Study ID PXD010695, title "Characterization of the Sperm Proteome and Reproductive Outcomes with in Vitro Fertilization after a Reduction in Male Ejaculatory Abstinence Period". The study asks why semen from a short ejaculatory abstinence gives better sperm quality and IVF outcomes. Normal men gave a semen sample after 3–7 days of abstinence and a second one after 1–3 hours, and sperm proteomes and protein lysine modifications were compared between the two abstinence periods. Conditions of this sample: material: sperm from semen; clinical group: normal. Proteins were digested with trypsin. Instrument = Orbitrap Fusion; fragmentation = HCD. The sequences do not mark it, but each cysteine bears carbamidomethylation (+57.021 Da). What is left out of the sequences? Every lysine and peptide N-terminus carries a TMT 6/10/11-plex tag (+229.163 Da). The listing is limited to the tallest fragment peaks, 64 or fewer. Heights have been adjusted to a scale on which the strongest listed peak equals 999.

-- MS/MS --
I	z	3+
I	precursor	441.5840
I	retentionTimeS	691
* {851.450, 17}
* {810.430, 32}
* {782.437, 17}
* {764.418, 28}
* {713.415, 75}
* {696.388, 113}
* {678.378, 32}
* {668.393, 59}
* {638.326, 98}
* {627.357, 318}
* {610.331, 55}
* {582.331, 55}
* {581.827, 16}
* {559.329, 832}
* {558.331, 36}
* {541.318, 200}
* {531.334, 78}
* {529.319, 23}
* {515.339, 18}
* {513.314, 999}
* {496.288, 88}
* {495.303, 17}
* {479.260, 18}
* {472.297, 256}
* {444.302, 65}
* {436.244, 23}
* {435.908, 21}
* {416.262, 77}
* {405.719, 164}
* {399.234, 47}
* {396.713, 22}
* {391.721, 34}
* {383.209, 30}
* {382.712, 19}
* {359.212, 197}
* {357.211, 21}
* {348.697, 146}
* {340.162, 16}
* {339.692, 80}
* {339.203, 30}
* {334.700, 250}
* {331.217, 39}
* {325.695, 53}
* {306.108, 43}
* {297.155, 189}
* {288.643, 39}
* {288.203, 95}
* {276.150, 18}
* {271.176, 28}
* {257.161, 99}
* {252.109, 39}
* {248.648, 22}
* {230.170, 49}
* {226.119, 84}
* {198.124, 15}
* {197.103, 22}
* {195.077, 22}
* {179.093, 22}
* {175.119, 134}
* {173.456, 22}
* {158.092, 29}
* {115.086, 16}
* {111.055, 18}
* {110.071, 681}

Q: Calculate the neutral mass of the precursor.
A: 1321.730 Da; that is (m/z − 1.00728) times 3.

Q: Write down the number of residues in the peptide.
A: Peptide length = 9 residues.

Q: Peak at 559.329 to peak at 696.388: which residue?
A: The spacing of 137.059 matches histidine (H), whose residue mass is 137.059.

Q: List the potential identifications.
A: EISHNPQIR
Confidence: confident, 99%
Could also be: nothing close

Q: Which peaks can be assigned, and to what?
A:
110.071 → immonium H
158.092 → y1-NH3
175.119 → y1
198.124 → int(PQ-CO)
226.119 → int(PQ)
230.170 → intact tag
248.648 → y4-NH3++
252.109 → int(HN)
257.161 → y4++
271.176 → y2-NH3
288.203 → y2
331.217 → a1
339.203 → int(PQI)
339.692 → b4-H2O++
340.162 → int(NPQ)
348.697 → b4++
359.212 → b1
382.712 → y6++
396.713 → b5-H2O++
399.234 → y3-NH3
405.719 → b5++
416.262 → y3
435.908 → parent-NH3+++
436.244 → parent-NH3+++ 13C
444.302 → a2
472.297 → b2
495.303 → y4-H2O
496.288 → y4-NH3
513.314 → y4
531.334 → a3
541.318 → b3-H2O
559.329 → b3
610.331 → y5-NH3
627.357 → y5
668.393 → a4
678.378 → b4-H2O
696.388 → b4
764.418 → y6
782.437 → a5
810.430 → b5
851.450 → y7

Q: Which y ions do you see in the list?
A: y1, y2, y3, y4, y5, y6 and y7.

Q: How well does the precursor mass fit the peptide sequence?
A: Taking 441.5841 as the calculated m/z, the error equals -0.3 ppm.